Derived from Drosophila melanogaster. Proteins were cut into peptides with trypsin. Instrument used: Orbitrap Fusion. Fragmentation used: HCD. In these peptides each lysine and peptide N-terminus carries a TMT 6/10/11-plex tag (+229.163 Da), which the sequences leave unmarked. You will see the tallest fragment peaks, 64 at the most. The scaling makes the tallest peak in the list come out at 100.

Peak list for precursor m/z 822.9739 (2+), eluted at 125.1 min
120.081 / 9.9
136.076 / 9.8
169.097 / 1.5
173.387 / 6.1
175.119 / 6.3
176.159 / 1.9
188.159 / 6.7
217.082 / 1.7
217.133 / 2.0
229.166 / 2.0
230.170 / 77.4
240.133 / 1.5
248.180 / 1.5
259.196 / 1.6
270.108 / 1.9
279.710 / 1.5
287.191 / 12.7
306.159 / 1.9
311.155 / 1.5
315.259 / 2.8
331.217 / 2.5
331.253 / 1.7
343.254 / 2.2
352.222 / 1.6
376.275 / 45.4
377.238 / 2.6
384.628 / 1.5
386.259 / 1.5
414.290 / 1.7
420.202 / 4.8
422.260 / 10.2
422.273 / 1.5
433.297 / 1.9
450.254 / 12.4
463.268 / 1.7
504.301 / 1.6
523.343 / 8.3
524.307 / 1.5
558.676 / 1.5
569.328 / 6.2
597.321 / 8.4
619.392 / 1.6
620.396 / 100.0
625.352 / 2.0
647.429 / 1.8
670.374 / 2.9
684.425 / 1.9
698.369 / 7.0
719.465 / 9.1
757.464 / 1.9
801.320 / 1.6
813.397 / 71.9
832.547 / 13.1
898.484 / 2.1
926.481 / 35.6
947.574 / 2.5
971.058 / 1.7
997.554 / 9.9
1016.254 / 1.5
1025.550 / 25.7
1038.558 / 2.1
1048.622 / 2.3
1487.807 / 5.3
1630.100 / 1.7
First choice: GYFTDLVPFK
Certainty: very high
Alternatives: none found
Formula: C75[13C]8H123N13[15N]2O19; Monoisotopic mass: 1643.9329 Da; Error: +0.2 ppm; Species: Drosophila melanogaster; Neutral mass: 1643.933 Da
Peak assignments: y1 (376.275); y2 (523.343); y3 (620.396); y4 (719.465); y5 (832.547); y6 (947.574); y7 (1048.622); b1 (287.191); b2 (450.254); b3 (597.321); b4 (698.369); b5 (813.397); b6 (926.481); b7 (1025.550); a1 (259.196); a2 (422.260); a3 (569.328); a4 (670.374); a6 (898.484); a7 (997.554); int. TD (217.082); imm F (120.081); imm Y (136.076); whole tag (230.170)